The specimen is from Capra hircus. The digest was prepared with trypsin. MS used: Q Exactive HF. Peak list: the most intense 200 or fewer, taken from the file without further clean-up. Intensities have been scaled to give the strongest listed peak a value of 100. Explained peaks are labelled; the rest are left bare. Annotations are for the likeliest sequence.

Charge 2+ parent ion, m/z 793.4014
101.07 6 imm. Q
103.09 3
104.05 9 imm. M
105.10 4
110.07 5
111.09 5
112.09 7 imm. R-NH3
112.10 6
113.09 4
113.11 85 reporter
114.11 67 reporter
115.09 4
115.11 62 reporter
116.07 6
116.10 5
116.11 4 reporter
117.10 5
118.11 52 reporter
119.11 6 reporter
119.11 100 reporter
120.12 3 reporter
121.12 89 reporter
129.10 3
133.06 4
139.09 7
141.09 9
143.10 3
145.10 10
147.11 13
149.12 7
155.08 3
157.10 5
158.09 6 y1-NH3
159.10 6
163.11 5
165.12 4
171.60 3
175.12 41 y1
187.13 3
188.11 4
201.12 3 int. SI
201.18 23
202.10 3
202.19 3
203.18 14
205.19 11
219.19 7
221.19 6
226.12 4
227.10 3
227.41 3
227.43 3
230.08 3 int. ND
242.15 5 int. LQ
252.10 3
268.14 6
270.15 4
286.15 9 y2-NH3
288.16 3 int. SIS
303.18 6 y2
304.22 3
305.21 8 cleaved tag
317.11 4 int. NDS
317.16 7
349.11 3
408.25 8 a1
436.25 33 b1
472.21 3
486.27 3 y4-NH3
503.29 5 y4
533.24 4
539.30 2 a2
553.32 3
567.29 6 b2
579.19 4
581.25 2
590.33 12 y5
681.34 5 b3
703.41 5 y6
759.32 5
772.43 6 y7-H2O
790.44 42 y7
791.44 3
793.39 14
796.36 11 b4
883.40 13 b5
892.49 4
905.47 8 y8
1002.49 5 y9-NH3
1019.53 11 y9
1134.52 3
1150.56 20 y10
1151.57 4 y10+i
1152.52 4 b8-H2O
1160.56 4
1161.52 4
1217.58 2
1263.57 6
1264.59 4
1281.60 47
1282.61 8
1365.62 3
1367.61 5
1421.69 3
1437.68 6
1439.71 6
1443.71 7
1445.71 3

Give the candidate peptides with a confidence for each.
(itraq8)-MMNDSISSLQR (99%)